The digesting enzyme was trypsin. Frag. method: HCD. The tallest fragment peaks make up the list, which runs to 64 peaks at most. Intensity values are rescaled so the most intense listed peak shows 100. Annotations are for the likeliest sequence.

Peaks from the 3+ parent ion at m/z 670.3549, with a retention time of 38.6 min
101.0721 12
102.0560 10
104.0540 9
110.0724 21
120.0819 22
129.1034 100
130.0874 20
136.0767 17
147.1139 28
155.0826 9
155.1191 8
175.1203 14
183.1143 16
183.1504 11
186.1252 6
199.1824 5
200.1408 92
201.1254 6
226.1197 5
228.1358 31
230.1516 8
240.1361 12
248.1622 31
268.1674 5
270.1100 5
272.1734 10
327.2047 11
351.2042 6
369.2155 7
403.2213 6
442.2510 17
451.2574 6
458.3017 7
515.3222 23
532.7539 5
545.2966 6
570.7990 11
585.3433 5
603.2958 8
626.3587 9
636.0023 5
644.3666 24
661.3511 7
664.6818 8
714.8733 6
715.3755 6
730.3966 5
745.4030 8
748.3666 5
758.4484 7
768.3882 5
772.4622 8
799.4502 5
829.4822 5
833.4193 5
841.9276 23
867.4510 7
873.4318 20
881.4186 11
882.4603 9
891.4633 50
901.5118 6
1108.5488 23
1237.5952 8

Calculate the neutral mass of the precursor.
2008.043 Da, obtained as 3 × (m/z − 1.00728).

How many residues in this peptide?
17 residues long.

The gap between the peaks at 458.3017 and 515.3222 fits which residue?
gap=57.0205; residue=glycine (G); residue mass=57.0215

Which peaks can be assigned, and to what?
y1 +K (147.1139) | y2 +T (248.1622) | y4 +PI (458.3017) | y5 +G (515.3222) | y6 +E (644.3666) | y7 +K (772.4622) | y8 +E (901.5118) | y8 2+ (451.2574) | y13 2+ (768.3882) | y14 2+ +F (841.9276) | y15 2+ +V (891.4633) | b2 +NL (228.1358) | b3 +V (327.2047) | b6 +FRD (745.4030) | b9 +FTD (1108.5488) | b10 +E (1237.5952) | y1-H2O (129.1034) | y1-NH3 (130.0874) | y2-H2O (230.1516) | y6-H2O (626.3587) | y8-H2O 2+ (442.2510) | y14-NH3 2+ (833.4193) | y15-H2O 2+ (882.4603) | a2 (200.1408) | p-NH3 3+ (664.6818) | int GP (155.0826) | int GPI (268.1674) | int GPIT (369.2155) | immonium E (102.0560) | immonium F (120.0819)

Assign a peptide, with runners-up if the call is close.
NLVFRDFTDEKEGPITK (confidence 99%)

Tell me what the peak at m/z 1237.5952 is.
Ion: b10. m/z: 1237.5952. Corresponds to the first 10 residues (NLVFRDFTDE), charge 1+.

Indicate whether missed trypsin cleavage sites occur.
2 skipped, after R5 and K11.

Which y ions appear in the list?
y1, y2, y4, y5, y6, y7, y8, y13, y14 and y15.